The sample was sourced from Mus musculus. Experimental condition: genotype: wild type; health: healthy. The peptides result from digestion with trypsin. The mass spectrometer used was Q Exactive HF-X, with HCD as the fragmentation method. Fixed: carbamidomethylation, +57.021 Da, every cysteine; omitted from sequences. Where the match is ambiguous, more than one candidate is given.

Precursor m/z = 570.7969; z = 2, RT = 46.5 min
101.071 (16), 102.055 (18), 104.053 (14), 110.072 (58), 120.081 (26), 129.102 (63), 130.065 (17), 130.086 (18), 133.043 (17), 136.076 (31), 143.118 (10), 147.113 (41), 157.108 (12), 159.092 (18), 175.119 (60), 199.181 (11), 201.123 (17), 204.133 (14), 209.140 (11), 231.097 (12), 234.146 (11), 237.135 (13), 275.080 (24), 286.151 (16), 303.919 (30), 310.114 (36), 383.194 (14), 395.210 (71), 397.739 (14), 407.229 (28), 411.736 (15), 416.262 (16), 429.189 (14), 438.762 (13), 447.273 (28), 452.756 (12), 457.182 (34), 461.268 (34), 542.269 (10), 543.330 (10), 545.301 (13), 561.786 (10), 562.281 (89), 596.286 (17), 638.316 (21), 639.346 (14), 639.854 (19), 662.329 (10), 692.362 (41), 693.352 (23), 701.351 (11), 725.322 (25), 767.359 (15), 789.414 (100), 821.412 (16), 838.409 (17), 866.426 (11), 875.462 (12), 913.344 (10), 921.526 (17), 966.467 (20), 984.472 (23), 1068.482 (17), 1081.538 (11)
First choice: RYFEEIQR, 99%
Monoisotopic mass: 1139.5724 Da; Share of listed intensity explained: 29%; Cleavages seen: 6 of 7; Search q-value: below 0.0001; Measured neutral mass: 1139.579 Da; Order not fixed by the main ion series: F3-E4
Peak labels:
101.071 16 imm(Q)
102.055 18 imm(E)
104.053 14 ?
110.072 58 ?
120.081 26 imm(F)
129.102 63 ?
130.065 17 ?
130.086 18 ?
133.043 17 ?
136.076 31 imm(Y)
143.118 10 ?
147.113 41 ?
157.108 12 y1-H2O+
159.092 18 ?
175.119 60 y1+
199.181 11 ?
201.123 17 ?
204.133 14 ?
209.140 11 ?
231.097 12 ?
234.146 11 ?
237.135 13 ?
275.080 24 ?
286.151 16 y2-NH3+
303.919 30 ?
310.114 36 ?
383.194 14 ?
395.210 71 ?
397.739 14 ?
407.229 28 ?
411.736 15 ?
416.262 16 y3+
429.189 14 ?
438.762 13 ?
447.273 28 ?
452.756 12 ?
457.182 34 ?
461.268 34 ?
542.269 10 ?
543.330 10 ?
545.301 13 y4+
561.786 10 precursor-H2O++
562.281 89 precursor-NH3++
596.286 17 b4+
638.316 21 ?
639.346 14 ?
639.854 19 ?
662.329 10 ?
692.362 41 ?
693.352 23 ?
701.351 11 ?
725.322 25 b5+
767.359 15 ?
789.414 100 ?
821.412 16 y6+
838.409 17 b6+
866.426 11 ?
875.462 12 ?
913.344 10 ?
921.526 17 ?
966.467 20 b7+
984.472 23 y7+
1068.482 17 ?
1081.538 11 ?
Apparently also in the isolation window: KKIHEWVPPSTPYK, 3+, precursor 570.65. Ions: 147.113 y1+; 407.229 y3+; 692.362 y6+; 789.414 y7+; 921.526 b7+